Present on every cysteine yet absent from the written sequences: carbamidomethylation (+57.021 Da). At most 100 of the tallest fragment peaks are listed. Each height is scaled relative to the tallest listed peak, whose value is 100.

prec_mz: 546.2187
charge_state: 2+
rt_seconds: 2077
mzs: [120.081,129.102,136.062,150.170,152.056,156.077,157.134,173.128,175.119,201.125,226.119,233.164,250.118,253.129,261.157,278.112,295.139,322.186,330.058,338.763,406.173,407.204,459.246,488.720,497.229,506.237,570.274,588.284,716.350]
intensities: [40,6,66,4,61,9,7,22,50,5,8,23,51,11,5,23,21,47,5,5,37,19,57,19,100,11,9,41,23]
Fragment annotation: 175.119 y1; 322.186 y2; 459.246 y3; 588.284 y4; 716.350 y5; 407.204 y6^2+; 570.274 y4-H2O; 278.112 b3-H3PO4; 406.173 b4-H3PO4; 497.229 precursor-H3PO4^2+; 226.119 internal-PQ; 120.081 immonium F
Leading candidate: [-17.0265]-QS[+79.9663]PQEHFR
Match confidence: 0.99
Calculated monoisotopic mass: 1090.4233 Da
Precursor error: -0.4 ppm
Bond coverage: 6 of 7
Precursor neutral mass: 1090.423 Da
Order taken from the database: Q1-S2

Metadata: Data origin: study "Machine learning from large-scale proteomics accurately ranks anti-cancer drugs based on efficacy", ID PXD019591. This one is from Homo sapiens. Urea lysis, trypsin digestion, Oasis HLB desalting, TiO2 phosphopeptide enrichment; LC-MS/MS on Dionex UltiMate 3000 with Q Exactive Plus, 60 min gradient, data-dependent HCD acquisition. Experimental condition: material: cancer cell line. The proteins had been digested by trypsin. Analysis was carried out on Q Exactive Plus.